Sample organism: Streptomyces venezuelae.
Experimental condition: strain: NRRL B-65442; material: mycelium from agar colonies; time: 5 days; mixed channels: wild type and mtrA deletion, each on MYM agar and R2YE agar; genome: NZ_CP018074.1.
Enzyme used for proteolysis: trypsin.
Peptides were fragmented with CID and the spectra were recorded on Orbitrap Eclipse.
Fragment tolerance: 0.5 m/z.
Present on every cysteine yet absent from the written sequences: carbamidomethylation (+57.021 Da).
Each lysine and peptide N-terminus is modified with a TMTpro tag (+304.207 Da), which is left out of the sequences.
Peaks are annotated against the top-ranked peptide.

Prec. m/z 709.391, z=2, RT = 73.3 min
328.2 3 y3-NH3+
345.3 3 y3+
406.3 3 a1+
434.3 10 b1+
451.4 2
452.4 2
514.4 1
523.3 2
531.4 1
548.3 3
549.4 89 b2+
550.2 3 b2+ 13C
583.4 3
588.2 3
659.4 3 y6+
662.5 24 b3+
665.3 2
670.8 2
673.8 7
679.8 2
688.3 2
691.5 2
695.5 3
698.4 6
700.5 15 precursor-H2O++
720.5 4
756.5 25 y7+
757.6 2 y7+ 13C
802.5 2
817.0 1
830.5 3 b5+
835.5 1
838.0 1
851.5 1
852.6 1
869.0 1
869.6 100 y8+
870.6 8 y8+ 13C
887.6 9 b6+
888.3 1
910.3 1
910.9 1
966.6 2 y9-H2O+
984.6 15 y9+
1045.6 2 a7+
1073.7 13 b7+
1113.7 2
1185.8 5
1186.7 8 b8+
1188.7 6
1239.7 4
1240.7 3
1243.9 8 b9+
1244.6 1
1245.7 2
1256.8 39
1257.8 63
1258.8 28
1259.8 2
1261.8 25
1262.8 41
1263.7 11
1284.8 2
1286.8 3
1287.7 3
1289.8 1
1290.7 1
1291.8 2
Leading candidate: EDLPAGWLGR - 0.99
Molecular formula: C58[13C]7H101N15[15N]2O18
Calculated mass: 1416.7686 Da
From protein: NADH-quinone oxidoreductase subunit D (nuoD, A0A5P2AV16)
Taxon: Streptomyces venezuelae
Observed mass: 1416.767 Da
Order taken from the database: none